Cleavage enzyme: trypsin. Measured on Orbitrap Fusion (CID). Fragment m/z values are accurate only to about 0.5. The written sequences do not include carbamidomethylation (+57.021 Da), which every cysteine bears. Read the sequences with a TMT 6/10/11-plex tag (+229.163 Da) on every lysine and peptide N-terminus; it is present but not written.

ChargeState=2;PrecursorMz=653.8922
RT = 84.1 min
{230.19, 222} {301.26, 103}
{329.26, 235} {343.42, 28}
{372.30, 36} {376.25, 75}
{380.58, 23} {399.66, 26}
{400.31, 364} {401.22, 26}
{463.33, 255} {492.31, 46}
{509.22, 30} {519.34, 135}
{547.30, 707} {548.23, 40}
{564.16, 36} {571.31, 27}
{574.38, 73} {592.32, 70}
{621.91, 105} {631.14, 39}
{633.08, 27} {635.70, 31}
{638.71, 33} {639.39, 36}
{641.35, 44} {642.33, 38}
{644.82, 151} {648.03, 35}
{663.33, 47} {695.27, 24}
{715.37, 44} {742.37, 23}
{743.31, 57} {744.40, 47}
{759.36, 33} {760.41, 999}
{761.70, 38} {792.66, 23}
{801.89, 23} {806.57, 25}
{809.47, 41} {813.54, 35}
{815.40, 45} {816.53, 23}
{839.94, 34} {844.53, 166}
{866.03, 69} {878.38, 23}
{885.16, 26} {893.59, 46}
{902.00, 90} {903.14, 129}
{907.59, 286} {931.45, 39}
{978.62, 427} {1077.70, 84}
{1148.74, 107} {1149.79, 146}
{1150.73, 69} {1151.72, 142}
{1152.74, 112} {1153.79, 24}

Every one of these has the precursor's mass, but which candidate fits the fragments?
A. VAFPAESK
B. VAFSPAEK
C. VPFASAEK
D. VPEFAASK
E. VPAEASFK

VAFPAESK, labeled A. Series b and y, matched ions: 15 for A, 9 for B, 6 for C, 6 for D and 4 for E.

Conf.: firm
Matched peaks: 301.26 -> a(1); 329.26 -> b(1); 372.30 -> a(2); 376.25 -> y(1); 400.31 -> b(2); 401.22 -> b(2) isotope; 463.33 -> y(2); 519.34 -> a(3); 547.30 -> b(3); 548.23 -> b(3) isotope; 574.38 -> y(3)-H2O; 592.32 -> y(3); 644.82 -> precursor-H2O^2+; 663.33 -> y(4); 715.37 -> b(5); 742.37 -> y(5)-H2O; 760.41 -> y(5); 844.53 -> b(6); 907.59 -> y(6); 931.45 -> b(7); 978.62 -> y(7)